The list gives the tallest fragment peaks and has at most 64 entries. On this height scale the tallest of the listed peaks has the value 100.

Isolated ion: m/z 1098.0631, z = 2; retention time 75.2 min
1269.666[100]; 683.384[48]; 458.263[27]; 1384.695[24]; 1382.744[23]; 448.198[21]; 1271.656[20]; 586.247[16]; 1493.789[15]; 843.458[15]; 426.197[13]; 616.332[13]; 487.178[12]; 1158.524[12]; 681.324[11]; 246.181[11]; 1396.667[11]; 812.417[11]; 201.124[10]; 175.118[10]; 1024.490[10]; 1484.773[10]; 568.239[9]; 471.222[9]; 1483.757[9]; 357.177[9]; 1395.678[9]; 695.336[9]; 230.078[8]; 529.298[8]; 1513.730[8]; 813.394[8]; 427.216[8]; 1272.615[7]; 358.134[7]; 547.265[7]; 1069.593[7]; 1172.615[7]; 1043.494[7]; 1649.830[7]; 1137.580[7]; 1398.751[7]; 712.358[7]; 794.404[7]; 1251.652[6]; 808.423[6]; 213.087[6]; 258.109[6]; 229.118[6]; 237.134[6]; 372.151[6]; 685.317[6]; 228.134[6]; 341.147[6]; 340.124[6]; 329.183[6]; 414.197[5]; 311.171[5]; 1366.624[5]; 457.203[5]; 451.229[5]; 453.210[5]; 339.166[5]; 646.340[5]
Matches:
* VDGGGAEVQLPSLEGGLSAPDVK (0.99)
Modified residues: none
Elemental formula: C94H155N25O35
Precursor mass error: -0.0 ppm
Matched intensity: 43%
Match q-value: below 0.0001
Order taken from the database: V1-A6, S12-E14, G15-L17, P20-D21, V22-K23
Assigned peaks:
y2: 246.181
y4: 458.263
y5: 529.298
y6: 616.332
y9: 843.458
y12: 1172.615
y13: 1269.666
y14: 1382.744
b6: 457.203
b7: 586.247
b8: 685.317
y13-H2O: 1251.652
y15-NH3: 1493.789
b7-H2O: 568.239
internal GGL: 228.134
internal DGG: 230.078
internal GAE: 258.109
internal GLSA: 329.183
internal EVQ-H2O: 339.166
internal EVQ: 357.177
internal PSLE: 427.216

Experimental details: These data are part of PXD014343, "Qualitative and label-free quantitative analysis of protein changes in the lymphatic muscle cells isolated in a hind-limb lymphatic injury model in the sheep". The sample analysed here came from Ovis aries. Recorded for this sample: material: primary lymphatic muscle cells (cultured); medium: DMEM high glucose with 10% fetal bovine serum; pooling: cells pooled from three sheep by leg of origin. Protease used: trypsin. The mass spectrometer was Q Exactive.